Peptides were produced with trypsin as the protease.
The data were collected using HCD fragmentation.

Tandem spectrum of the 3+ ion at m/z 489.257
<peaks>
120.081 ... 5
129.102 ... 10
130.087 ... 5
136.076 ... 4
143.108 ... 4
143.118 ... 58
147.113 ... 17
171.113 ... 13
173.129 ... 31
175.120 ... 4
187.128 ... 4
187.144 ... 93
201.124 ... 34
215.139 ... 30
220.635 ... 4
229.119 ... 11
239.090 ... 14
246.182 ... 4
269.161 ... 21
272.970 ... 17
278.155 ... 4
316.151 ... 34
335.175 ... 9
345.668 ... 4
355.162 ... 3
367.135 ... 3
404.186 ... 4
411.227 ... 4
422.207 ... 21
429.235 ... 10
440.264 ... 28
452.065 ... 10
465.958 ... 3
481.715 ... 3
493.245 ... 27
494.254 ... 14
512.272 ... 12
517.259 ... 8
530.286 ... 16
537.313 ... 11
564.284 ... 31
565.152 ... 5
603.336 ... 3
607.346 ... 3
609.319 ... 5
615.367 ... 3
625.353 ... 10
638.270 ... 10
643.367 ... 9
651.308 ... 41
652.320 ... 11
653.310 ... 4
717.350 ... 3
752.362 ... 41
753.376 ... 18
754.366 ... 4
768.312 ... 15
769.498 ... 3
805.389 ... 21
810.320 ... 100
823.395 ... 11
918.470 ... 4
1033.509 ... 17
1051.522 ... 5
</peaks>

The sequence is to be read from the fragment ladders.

Charge 3+ and m/z 489.257 put the neutral mass of the precursor at 1464.749 Da.

y ions, from the C-terminus, starting at water plus a proton (19.018):
y1 147.113: +128.095 = K
y2 278.155: +131.042 = M
y3 335.175: +57.020 = G
y4 422.207: +87.032 = S
y5 493.245: +71.038 = A
y6 564.284: +71.039 = A
y7 651.308: +87.024 = S
y8 752.362: +101.054 = T
y9 823.395: +71.033 = A
y11 1051.522: +228.127 = possibly D + L/I, or E + V
Delta (MH+ - last y): 414.23 = a stretch of undetermined residues

b ions: N-terminus first, starting mass one proton (1.007):
b2 215.139: +214.132 = possibly L/I + T
b ion 530.286: +315.147 = a stretch of undetermined residues
b ion 643.367: +113.081 = L/I

b 215.139 plus y 1051.522 differs from the neutral mass plus two protons by 200.10 = possibly L/I + S, or T + V
b 530.286 plus y 1051.522 differs from the neutral mass plus two protons by 115.04 = D

The steps fix (214.132 Da)(200.10 Da)DLATSAASGMK, where a mass stands for residues that they leave open. L is written for L/I.

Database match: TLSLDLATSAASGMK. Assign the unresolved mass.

TL weighs 214.132, for the gap of 214.132.
SL weighs 200.116, for the gap of 200.10.
The whole peptide comes to 1464.749 Da, against 1464.749 measured.

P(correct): 99%
Fragment annotation:
- 147.113: y1
- 278.155: y2
- 335.175: y3
- 422.207: y4
- 493.245: y5
- 564.284: y6
- 651.308: y7
- 752.362: y8
- 823.395: y9
- 1051.522: y11
- 215.139: b2
- 530.286: b5
- 643.367: b6
- 129.102: y1-H2O
- 130.087: y1-NH3
- 805.389: y9-H2O
- 918.470: y10-H2O
- 1033.509: y11-H2O
- 517.259: y11-H2O++
- 512.272: b5-H2O
- 625.353: b6-H2O
- 187.144: a2
- 173.129: LS-CO internal
- 201.124: LS internal
- 229.119: LD internal
- 316.151: SLD internal
- 429.235: LSLD internal